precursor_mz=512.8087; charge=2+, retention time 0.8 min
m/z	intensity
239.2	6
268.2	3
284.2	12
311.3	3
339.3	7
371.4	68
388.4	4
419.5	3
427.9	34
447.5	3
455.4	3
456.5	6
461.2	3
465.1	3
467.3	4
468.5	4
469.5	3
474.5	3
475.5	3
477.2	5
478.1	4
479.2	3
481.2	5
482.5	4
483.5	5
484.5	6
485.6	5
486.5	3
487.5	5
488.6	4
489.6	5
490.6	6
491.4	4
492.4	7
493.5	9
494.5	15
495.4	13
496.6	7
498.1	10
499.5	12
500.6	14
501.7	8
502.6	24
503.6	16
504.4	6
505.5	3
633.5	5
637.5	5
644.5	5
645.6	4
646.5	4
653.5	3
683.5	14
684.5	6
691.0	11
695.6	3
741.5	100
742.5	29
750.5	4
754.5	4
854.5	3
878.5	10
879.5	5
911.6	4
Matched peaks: 388.4 y3, 644.5 y5, 741.5 y6, 371.4 y6++, 854.5 y7, 427.9 y7++, 911.6 y8, 284.2 b3, 637.5 b6, 750.5 b7, 878.5 b8, 499.5 y4-NH3, 492.4 b5-NH3, 742.5 y6 13C, 879.5 b8 13C
Hits:
* LGLPQQLQK | 99%
Mods: none
Elemental formula: C46H81N13O13
Share of listed intensity explained: 50%
Cleavages seen: 7 of 8
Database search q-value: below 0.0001
Neutral mass: 1023.603 Da
Order not shown by the fragments: none

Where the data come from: Digested with trypsin. Mass spectrometer used: LTQ Orbitrap Velos. MS2 resolution: low (0.5 m/z tolerance).